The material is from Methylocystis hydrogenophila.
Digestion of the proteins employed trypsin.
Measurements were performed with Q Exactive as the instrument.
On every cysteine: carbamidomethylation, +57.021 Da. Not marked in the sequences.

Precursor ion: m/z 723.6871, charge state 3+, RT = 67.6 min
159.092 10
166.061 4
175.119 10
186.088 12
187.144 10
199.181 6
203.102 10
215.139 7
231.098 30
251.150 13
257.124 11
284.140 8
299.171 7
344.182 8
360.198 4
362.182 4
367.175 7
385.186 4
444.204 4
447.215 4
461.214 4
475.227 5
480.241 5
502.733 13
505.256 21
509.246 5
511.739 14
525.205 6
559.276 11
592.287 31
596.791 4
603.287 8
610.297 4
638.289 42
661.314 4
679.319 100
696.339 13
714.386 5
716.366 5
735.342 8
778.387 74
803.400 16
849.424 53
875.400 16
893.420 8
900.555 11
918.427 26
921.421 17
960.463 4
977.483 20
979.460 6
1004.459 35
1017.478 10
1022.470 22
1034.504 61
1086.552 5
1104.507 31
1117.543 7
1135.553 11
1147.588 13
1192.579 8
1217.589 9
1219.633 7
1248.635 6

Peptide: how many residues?
20 residues.

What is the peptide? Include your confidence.
IHGSNEPWTIGQAVSSGCIR 99%

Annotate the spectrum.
[(175.12, "y1"), (505.26, "y4"), (592.29, "y5"), (679.32, "y6"), (778.39, "y7"), (849.42, "y8"), (977.48, "y9"), (1034.50, "y10"), (1147.59, "y11"), (1248.64, "y12"), (251.15, "b2"), (509.25, "b5"), (638.29, "b6"), (735.34, "b7"), (921.42, "b8"), (461.21, "b8++"), (1022.47, "b9"), (511.74, "b9++"), (1135.55, "b10"), (1192.58, "b11"), (596.79, "b11++"), (696.34, "b13++"), (661.31, "y6-H2O"), (960.46, "y9-NH3"), (480.24, "y9-H2O++"), (1017.48, "y10-NH3"), (1004.46, "b9-H2O"), (502.73, "b9-H2O++"), (1117.54, "b10-H2O"), (559.28, "b10-H2O++"), (610.30, "a6"), (893.42, "a8"), (186.09, "internal-GQ"), (187.14, "internal-TI-CO"), (215.14, "internal-TI"), (257.12, "internal-GQA"), (284.14, "internal-PW"), (299.17, "internal-IGQ"), (367.18, "internal-PWT-H2O"), (385.19, "internal-PWT"), (159.09, "W immonium")]

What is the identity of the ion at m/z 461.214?
The ion at m/z 461.214 is b8++, corresponding to the first 8 residues (IHGSNEPW), charge 2+.